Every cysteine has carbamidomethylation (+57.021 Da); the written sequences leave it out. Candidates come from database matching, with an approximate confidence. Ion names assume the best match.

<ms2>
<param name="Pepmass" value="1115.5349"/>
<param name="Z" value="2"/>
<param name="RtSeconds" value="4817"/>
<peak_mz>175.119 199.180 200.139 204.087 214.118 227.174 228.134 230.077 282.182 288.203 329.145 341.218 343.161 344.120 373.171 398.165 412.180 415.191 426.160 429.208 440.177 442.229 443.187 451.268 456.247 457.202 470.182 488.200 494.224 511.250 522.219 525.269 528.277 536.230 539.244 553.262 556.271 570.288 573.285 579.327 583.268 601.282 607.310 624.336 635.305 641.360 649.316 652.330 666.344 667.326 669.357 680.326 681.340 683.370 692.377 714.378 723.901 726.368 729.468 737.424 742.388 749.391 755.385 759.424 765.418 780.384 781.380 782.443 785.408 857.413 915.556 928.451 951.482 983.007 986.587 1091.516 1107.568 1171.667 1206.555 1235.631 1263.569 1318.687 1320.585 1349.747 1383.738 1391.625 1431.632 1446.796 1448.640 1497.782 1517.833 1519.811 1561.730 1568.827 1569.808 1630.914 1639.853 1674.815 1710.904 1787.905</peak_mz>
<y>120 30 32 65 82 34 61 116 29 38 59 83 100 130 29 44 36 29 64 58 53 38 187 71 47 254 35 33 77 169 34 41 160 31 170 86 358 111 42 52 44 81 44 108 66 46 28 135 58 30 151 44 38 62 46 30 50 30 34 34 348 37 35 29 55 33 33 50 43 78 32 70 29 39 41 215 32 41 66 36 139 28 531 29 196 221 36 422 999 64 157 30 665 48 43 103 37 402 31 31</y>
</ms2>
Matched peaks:
175.119,y1
288.203,y2
451.268,y3
579.327,y4
742.388,y5
857.413,y6
928.451,y7
1091.516,y8
1206.555,y9
1263.569,y10
1320.585,y11
1391.625,y12
1448.640,y13
1561.730,y14
781.380,y14(2+)
1674.815,y15
1787.905,y16
951.482,y17(2+)
214.118,b2
329.145,b3
443.187,b4
556.271,b5
669.357,b6
782.443,b7
1431.632,y13-NH3
426.160,b4-NH3
539.244,b5-NH3
652.330,b6-NH3
765.418,b7-NH3
415.191,a4
528.277,a5
641.360,a6
199.180,internal II-CO
200.139,internal NI-CO
227.174,internal II
228.134,internal NI
230.077,internal ND
341.218,internal NII
343.161,internal DNI
344.120,internal NDN
456.247,internal DNII
457.202,internal NDNI
Suggested sequence: VNDNIILGAGGDYADYQYLR (probable, 90%)
Modified residues: none
Monoisotopic mass: 2229.0702 Da
Mass error: -6.7 ppm
Intensity explained: 66%
Bonds covered: 18 of 19
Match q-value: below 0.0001
From protein: Proteasome subunit beta (100116961, A0A7M7G353)
Residues: 87-106
Organism: Nasonia vitripennis
Neutral mass: 2229.055 Da
Order taken from the database: V1-N2

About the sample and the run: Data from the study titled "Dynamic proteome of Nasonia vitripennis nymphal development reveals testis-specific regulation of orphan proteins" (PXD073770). The sample under study is from Nasonia vitripennis. Digested with trypsin. Acquisition instrument: Q Exactive HF.